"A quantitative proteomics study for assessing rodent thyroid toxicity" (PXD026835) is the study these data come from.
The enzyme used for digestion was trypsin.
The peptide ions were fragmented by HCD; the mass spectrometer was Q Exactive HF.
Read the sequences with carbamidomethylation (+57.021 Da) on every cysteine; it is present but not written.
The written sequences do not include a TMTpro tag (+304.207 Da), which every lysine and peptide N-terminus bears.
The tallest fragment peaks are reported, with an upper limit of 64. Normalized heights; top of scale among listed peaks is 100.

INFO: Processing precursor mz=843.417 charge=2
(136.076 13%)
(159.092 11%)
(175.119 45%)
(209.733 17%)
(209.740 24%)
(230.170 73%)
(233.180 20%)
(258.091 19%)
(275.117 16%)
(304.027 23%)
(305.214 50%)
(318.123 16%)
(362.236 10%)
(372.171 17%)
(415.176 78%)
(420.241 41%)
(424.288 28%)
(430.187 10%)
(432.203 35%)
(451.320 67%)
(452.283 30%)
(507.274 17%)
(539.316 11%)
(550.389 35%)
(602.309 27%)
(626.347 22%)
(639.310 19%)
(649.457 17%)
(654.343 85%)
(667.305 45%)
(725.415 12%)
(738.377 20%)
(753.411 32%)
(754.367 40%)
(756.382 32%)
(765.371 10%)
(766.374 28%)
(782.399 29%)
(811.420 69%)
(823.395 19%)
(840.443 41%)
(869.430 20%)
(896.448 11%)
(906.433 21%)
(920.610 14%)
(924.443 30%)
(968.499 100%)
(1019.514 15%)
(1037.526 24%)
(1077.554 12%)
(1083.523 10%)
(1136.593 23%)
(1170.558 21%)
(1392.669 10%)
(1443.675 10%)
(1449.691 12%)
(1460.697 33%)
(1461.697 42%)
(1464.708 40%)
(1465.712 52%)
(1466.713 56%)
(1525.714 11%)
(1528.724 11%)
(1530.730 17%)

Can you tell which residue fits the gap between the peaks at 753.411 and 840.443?
The gap amounts to 87.032; the matching residue is serine (S) at residue mass 87.032.

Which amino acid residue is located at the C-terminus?
The residue is arginine (R).

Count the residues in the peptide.
The peptide has 12 residues.

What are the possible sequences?
FSDVSPM(+15.99)GLPCR - very high, 99%

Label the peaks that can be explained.
y1 at 175.119, y3 at 432.203, y5 at 602.309, b1 at 452.283, b2 at 539.316, b3 at 654.343, b4 at 753.411, b5 at 840.443, y2-NH3 at 318.123, y3-NH3 at 415.176, y7-CH4SO at 782.399, y8-CH4SO at 869.430, y9-CH4SO at 968.499, y10-CH4SO at 1083.523, y11-CH4SO at 1170.558, b8-CH4SO at 1077.554, a1 at 424.288, a3 at 626.347, a4 at 725.415, precursor-CH4SO 2+ at 811.420, tag ion at 305.214
Looks chimeric with: DSCVGTLVVK (2+, m/z 843.49): y1 at 451.320, b2 at 507.274, y2 at 550.389, y3 at 649.457, b3 at 667.305, b4 at 766.374, b5 at 823.395, y6 at 920.610, b6 at 924.443, b7 at 1037.526, b8 at 1136.593